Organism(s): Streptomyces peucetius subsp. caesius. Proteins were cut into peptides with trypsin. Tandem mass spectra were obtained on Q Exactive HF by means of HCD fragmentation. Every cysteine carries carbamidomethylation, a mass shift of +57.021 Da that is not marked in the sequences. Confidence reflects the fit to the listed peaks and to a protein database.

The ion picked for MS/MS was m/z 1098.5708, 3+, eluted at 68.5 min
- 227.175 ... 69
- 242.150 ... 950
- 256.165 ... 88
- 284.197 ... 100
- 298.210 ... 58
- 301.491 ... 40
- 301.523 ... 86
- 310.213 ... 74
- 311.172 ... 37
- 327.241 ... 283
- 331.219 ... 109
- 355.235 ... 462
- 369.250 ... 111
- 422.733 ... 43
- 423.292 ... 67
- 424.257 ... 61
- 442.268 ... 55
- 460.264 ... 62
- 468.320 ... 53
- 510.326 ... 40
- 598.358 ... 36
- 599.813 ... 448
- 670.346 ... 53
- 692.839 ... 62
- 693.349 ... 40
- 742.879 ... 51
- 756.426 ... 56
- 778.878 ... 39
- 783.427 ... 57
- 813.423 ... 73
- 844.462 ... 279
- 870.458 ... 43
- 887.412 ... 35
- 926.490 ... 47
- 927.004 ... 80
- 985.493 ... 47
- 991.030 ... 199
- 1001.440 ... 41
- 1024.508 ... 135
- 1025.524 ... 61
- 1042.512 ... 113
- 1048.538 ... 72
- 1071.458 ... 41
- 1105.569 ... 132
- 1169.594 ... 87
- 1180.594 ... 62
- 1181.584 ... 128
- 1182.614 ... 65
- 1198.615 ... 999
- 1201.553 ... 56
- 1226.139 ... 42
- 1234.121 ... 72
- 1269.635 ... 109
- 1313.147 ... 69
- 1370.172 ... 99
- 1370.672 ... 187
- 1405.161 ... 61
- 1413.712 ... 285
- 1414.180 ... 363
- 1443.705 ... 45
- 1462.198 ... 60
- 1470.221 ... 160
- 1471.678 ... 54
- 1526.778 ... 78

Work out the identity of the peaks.
1198.615 is b12 | 242.150 is b3 | 355.235 is b4 | 599.813 is y11 2+ | 1413.712 is y27 2+ | 327.241 is a4 | 844.462 is y7 | 991.030 is y19 2+ | 1370.672 is y26 2+ isotope | 1470.221 is y28 2+ | 1181.584 is b12-NH3 | 369.250 is LLAA internal | 331.219 is y2 | 1269.635 is y24 2+ | 284.197 is AVI internal | 1370.172 is y26 2+ | 256.165 is LAA internal | 1169.594 is y22 2+ | 1526.778 is y29 2+ | 813.423 is y16 2+ | 1234.121 is y23 2+ | 1048.538 is y20 2+ | 1313.147 is y25 2+ | 227.175 is IL internal | 692.839 is y13 2+ | 1180.594 is y11-H2O | 460.264 is y3 | 1405.161 is y27-NH3 2+ | 298.210 is LLA internal | 756.426 is b8 | 468.320 is b5 | 926.490 is y18 2+ | 422.733 is y7 2+

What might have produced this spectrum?
AAVILSNSAEELDELLAAVADPAADALAEERR
Reliability: very strong, 99%
Not ruled out: none close

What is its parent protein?
Integral membrane protein (OGH68_11785, A0ABY6I791), residues 605 to 636.

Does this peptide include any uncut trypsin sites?
1 found, after R31.

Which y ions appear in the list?
y2, y3, y7, y11, y13, y16, y18, y19, y20, y22, y23, y24, y25, y26, y27, y28 and y29.

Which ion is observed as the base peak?
m/z: 1198.615 | Ion: b12 | Description: the first 12 residues (AAVILSNSAEEL), charge 1+